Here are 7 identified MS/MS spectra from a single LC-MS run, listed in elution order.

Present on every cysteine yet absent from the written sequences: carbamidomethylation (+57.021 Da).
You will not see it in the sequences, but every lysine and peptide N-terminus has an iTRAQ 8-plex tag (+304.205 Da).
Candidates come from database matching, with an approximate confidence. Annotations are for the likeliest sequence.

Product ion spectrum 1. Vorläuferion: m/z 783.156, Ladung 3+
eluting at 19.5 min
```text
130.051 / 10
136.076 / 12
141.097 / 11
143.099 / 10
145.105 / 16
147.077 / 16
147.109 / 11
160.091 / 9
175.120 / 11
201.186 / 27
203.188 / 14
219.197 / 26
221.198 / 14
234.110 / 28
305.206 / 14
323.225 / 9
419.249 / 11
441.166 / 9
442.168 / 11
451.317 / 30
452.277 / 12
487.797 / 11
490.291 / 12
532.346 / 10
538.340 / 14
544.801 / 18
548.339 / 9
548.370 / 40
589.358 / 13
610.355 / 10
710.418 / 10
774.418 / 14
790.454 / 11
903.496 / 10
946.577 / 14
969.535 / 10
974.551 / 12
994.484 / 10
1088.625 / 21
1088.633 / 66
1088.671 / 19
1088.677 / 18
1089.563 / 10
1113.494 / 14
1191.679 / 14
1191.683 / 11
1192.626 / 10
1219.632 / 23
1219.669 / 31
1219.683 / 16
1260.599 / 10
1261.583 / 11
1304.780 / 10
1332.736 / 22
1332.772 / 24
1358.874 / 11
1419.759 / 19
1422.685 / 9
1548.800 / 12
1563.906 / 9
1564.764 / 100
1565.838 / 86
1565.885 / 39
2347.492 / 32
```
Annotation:
- y1, 451.317
- y2, 548.370
- b1, 419.249
- b2, 532.346
- b7, 1358.874
Interpretation: NIAKPIIAEQIPK
Probability: 0.90
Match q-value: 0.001; Source protein: Synaptotagmin (Ahy_A03g016421, A0A445E374); Species: Arachis hypogaea

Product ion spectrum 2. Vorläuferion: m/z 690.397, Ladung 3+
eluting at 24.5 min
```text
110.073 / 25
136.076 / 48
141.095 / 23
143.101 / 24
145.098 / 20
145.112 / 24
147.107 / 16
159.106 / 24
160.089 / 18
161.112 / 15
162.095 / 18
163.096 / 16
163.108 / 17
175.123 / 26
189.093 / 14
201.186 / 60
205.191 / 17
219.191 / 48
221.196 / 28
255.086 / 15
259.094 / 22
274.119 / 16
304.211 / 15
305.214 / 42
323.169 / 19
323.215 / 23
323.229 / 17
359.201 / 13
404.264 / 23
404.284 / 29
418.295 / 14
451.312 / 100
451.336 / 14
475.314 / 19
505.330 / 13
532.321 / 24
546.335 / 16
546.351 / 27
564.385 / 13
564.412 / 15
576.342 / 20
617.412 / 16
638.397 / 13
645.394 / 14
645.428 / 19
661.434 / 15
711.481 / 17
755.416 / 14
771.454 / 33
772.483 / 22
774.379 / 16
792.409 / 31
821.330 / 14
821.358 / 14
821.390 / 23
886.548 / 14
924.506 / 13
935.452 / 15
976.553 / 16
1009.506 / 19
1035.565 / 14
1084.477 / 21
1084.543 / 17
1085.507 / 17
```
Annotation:
- y1, 451.312
- y5, 976.553
- b1, 404.284
- b2, 475.314
- b3, 546.351
- b6, 771.454
Interpretation: VAAPAGPPQPLEWK
Probability: 0.90
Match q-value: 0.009

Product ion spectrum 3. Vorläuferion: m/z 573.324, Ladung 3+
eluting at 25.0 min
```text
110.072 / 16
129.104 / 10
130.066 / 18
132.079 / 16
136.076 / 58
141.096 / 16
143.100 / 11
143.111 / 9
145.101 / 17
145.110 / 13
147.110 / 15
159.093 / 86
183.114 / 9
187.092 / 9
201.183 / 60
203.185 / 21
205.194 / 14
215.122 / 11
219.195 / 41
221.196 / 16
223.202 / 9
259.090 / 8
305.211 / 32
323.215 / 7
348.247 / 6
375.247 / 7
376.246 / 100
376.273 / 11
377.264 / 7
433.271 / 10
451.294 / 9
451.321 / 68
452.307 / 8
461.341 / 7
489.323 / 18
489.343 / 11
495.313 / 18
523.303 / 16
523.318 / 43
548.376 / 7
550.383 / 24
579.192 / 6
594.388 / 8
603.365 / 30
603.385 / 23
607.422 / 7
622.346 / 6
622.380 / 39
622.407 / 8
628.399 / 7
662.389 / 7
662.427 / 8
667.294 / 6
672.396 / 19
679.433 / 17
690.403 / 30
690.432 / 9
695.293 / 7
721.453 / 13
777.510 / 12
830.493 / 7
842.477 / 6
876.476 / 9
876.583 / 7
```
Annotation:
- y1, 451.321
- y2, 550.383
- y3, 679.433
- y4, 842.477
- b1, 376.246
- b2, 489.343
- b3, 603.385
- b4, 690.403
- b5, 876.476
- y3-NH3, 662.389
- b4-H2O, 672.396
- a1, 348.247
- a2, 461.341
- imm(Y), 136.076
- imm(W), 159.093
- whole tag, 305.211
Interpretation: ALNSWYEVK
Probability: 0.99
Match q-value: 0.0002; Source protein: Expp1 protein (Ahy_A02g005734, A0A445E7Q2); Species: Arachis hypogaea

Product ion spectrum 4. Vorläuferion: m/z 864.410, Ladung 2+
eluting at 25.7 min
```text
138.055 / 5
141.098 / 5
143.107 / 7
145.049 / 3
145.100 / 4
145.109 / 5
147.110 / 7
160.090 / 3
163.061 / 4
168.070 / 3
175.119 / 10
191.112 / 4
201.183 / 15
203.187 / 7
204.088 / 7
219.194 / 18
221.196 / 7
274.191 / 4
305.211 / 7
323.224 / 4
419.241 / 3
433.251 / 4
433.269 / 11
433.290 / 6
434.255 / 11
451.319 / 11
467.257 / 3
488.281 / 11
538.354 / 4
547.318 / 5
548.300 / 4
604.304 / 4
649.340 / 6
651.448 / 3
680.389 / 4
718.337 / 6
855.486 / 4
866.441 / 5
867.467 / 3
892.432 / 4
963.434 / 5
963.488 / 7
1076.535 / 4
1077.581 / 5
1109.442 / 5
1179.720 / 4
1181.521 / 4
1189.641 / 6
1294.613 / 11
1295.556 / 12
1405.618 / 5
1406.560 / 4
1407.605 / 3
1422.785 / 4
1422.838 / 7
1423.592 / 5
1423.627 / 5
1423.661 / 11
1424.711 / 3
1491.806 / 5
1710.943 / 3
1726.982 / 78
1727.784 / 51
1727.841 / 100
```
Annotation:
- y1, 175.119
- y4, 488.281
- y6, 718.337
- y10, 1295.556
- b1, 433.269
- whole tag, 305.211
Interpretation: QWFEDDDALER
Probability: 0.90
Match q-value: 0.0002

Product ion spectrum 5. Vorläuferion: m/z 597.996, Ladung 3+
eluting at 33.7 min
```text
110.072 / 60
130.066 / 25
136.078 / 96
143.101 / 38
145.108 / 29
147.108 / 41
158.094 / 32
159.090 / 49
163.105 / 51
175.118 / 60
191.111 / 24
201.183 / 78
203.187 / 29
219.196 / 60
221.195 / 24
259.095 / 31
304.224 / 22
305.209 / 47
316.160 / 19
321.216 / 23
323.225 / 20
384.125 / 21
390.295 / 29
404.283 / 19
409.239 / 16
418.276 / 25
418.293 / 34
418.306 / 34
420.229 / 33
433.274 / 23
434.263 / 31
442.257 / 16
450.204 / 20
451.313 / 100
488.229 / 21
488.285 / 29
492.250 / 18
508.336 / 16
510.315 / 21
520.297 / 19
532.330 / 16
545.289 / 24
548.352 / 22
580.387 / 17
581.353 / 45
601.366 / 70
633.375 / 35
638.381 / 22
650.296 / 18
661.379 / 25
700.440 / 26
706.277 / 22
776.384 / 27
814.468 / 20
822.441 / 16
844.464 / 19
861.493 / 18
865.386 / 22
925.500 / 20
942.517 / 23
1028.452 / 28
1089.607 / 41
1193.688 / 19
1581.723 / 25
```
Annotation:
- y1, 175.118
- y4, 488.285
- y5, 601.366
- y6, 700.440
- y7, 814.468
- b1, 418.293
- b2, 581.353
- b3, 638.381
- y1-NH3, 158.094
- y8-NH3, 925.500
- a1, 390.295
- imm(Y), 136.078
Interpretation: IYGPDQNVLEALR
Probability: 0.99
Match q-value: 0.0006; Source protein: glucan endo-1,3-beta-D-glucosidase (Ahy_B06g080309, A0A444YHM1); Species: Arachis hypogaea

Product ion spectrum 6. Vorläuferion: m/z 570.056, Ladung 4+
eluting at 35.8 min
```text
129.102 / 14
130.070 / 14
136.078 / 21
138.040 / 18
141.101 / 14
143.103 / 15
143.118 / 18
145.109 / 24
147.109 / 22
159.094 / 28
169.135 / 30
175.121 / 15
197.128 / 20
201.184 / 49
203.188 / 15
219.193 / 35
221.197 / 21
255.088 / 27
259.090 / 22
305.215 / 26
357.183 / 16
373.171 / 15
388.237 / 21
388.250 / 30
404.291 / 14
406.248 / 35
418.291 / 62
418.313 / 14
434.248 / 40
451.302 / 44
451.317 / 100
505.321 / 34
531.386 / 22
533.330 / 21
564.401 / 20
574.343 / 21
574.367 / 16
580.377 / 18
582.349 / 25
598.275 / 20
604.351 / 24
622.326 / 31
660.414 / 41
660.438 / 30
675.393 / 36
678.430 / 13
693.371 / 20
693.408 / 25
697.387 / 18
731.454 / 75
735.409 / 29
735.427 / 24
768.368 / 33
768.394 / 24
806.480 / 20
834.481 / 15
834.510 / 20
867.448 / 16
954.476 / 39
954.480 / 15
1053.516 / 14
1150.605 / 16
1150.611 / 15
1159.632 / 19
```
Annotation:
- y1, 451.317
- y2, 582.349
- y3, 697.387
- b2, 505.321
- b4, 693.408
- b5, 806.480
- b3-H2O, 574.343
- b4-H2O, 675.393
Interpretation: TVSTLSGIDAISMDMK
Probability: 0.90
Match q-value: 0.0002

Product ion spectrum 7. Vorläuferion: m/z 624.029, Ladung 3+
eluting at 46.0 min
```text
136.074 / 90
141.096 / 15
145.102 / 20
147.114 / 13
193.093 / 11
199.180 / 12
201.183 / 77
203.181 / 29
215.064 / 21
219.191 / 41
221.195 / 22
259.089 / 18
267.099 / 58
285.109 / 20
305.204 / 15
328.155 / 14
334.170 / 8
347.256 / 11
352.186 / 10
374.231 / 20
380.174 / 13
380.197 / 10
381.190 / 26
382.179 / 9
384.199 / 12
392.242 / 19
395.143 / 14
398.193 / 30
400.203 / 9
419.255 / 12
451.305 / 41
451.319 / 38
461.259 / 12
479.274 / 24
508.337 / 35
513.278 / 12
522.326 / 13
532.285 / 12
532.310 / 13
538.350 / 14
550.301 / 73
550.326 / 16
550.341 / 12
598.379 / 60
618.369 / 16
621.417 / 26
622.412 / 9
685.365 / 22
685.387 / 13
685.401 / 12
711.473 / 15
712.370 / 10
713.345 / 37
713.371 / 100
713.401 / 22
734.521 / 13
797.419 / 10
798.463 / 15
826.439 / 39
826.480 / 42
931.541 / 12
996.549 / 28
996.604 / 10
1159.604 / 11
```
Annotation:
- y1, 451.319
- y2, 598.379
- y3, 711.473
- y5, 931.541
- b1, 392.242
- b2, 479.274
- b3, 550.301
- b4, 713.371
- b5, 826.439
- b7, 996.549
- b8, 1159.604
- b2-H2O, 461.259
- b3-H2O, 532.310
- a3, 522.326
- a5, 798.463
- p-NH3+++, 618.369
- imm(Y), 136.074
Interpretation: SSAYLIGYLFK
Probability: 0.99
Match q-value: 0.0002

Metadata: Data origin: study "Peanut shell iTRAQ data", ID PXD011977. The origin of the sample is Arachis hypogaea. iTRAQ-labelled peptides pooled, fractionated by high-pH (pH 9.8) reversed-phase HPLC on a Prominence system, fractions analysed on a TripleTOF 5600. The sample: run type: fraction series; material: shell; extract: high-pH reversed-phase peptide fraction; itraq channels: mixed treatment conditions. Digestion was done with trypsin. Instrument of acquisition: TripleTOF 5600.